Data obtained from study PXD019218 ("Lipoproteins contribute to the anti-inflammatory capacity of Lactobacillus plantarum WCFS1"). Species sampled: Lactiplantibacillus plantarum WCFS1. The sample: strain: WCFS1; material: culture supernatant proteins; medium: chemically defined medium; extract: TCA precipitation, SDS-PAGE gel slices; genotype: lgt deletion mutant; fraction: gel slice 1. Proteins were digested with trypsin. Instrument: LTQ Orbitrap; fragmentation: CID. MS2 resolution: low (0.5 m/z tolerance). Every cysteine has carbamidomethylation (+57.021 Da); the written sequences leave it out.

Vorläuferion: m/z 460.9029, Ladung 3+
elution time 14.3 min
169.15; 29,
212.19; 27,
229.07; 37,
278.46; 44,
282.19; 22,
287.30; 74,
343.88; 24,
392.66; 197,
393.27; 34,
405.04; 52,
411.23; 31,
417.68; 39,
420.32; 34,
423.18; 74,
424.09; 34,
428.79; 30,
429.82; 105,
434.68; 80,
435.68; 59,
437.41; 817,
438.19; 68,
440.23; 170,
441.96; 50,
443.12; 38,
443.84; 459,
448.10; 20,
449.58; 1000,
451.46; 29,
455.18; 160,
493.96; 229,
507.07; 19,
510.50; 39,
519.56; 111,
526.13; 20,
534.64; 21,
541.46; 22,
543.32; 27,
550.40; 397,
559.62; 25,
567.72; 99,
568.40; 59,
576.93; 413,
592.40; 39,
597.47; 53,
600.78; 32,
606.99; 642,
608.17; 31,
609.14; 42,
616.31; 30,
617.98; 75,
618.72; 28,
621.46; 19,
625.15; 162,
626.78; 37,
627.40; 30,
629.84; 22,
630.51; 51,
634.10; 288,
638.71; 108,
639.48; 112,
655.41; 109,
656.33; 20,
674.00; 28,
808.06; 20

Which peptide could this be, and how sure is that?
NNDYWDKKAVK, probability 0.98

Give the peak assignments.
- 287.30: y5²⁺
- 437.41: y7²⁺
- 519.56: y8²⁺
- 576.93: y9²⁺
- 634.10: y10²⁺
- 229.07: b2
- 617.98: b10²⁺
- 455.18: precursor-H2O³⁺

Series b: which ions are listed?
b2 and b10.

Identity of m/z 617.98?
m/z 617.98 is due to b10²⁺, that is, the first 10 residues (NNDYWDKKAV), charge 2+.

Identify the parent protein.
Oligopeptide ABC transporter, substrate binding protein (oppA, F9UN51), residues 229 to 239.